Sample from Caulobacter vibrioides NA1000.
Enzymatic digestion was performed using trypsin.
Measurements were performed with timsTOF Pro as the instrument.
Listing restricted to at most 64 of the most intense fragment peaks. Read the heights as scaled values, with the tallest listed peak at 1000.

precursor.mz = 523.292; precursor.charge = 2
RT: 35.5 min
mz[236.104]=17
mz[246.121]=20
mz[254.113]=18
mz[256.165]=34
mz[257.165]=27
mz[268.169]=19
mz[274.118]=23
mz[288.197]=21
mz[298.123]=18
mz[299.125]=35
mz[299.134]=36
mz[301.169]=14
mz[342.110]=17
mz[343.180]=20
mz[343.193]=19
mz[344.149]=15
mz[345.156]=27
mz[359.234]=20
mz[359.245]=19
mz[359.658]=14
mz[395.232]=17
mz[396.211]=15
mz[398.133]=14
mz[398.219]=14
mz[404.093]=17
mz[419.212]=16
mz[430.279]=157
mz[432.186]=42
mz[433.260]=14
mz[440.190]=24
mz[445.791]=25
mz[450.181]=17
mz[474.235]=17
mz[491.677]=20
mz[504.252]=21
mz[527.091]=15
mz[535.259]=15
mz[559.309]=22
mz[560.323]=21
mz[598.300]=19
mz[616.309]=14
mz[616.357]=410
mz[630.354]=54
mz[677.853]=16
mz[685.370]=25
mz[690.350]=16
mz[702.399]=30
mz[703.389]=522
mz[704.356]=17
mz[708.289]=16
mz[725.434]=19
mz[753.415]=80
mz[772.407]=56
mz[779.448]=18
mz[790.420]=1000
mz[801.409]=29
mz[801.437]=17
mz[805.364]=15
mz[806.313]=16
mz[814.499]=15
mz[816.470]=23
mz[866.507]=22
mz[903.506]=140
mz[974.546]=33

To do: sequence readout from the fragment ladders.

The precursor has m/z 523.292 and charge 2+, which gives a neutral mass of 1044.569 Da.

y ions in order from the C-terminus, measured from water plus a proton (19.018):
y(n) 430.279: +411.261 = an unresolved gap
y(n) 616.357: +186.078 = W
y(n) 703.389: +87.032 = S
y(n) 790.420: +87.031 = S
y(n) 903.506: +113.086 = L/I
y(n) 974.546: +71.040 = A
Going from the last y ion to the whole peptide (MH+): 71.03 = A

Stepping through the b ions from the N-terminus, beginning from a proton (1.007):
b(n) 256.165: +255.158 = tentatively R + V, order unknown
b(n) 343.193: +87.028 = S
b(n) 616.309: +273.116 = tentatively C(+57.02) + L/I, or S + W, order unknown
MH+ less water exceeds the last b ion by 411.26, corresponding to an unresolved gap

Partial sequence: AALSSW{411.261}. Mass does not tell L from I, so L stands for either.

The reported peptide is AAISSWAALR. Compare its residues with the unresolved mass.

411.261 Da is AALR, whose residues add up to 411.259.
Its calculated mass is 1044.572 Da, and the precursor gives 1044.569.

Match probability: 99%
Peaks accounted for:
- b3, 256.165
- int(SW), 274.118
- b4, 343.193
- int(SWA), 345.156
- y4, 430.279
- int(SSWA), 432.186
- int(ISSW), 474.235
- b6-H2O, 598.300
- b6, 616.309
- y5, 616.357
- y6, 703.389
- y7-H2O, 772.407
- y7, 790.420
- y8, 903.506
- y9, 974.546